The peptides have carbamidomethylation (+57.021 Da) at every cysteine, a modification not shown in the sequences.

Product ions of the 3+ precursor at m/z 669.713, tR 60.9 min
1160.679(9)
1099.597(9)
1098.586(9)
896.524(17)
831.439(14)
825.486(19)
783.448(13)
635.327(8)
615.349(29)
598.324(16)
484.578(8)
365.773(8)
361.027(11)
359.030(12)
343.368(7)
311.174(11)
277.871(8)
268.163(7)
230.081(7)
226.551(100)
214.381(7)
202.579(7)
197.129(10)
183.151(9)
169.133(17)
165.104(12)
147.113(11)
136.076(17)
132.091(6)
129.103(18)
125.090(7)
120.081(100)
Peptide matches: {"RPELVSTLQSAPIPIGNSK": 0.90}
PTMs: none
Matched intensity: 20%
Bond coverage: 4 of 18
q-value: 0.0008
Measured neutral mass: 2006.117 Da
Order taken from the database: R1-L8, Q9-A11, P12-I13, P14-S18
Annotation: 129.10 y1-H2O, 147.11 y1, 598.32 y6-NH3, 615.35 y6, 825.49 y8, 896.52 b8

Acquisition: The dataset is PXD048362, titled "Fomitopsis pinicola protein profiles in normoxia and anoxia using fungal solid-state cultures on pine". The material is from Fomitopsis pinicola. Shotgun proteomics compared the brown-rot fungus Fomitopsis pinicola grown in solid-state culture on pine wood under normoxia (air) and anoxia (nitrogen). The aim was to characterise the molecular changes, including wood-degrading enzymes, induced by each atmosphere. The sample was digested using trypsin. Instrument | Orbitrap Exploris 480.